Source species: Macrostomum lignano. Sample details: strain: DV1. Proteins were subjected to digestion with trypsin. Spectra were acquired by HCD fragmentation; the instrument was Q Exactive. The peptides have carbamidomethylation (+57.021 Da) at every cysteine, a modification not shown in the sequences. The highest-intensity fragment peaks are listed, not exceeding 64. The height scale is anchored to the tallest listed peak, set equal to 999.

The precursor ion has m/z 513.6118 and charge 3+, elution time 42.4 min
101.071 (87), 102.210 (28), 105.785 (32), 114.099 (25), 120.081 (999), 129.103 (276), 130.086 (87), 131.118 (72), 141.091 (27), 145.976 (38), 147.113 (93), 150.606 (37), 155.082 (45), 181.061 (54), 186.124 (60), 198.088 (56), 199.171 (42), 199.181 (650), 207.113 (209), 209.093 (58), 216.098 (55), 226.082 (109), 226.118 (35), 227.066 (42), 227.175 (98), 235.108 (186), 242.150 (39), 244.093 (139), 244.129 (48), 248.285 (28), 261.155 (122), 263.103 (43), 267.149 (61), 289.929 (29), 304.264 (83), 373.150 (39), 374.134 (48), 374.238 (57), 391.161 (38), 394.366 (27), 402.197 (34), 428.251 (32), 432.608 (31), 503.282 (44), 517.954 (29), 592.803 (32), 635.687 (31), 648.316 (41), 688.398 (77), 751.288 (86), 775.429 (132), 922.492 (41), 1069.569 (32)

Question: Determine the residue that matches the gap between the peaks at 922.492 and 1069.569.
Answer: The separation is 147.077, consistent with phenylalanine (F) at residue mass 147.068.

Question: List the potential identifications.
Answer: LLQDFFSGKELNK, almost certain

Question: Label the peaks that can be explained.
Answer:
120.081	imm F
199.181	a2
129.103	y1-H2O
207.113	FS-CO internal
235.108	FS internal
244.093	QD internal
775.429	y7
261.155	y2
227.175	b2
147.113	y1
130.086	y1-NH3
101.071	imm Q
688.398	y6
186.124	GK internal
374.238	y3
216.098	QD-CO internal
244.129	y2-NH3
503.282	y4
263.103	DF internal
648.316	y11-NH3^2+
922.492	y8
242.150	LQ internal
391.161	QDF internal
402.197	SGKE internal
592.803	y10^2+
1069.569	y9
428.251	GKEL internal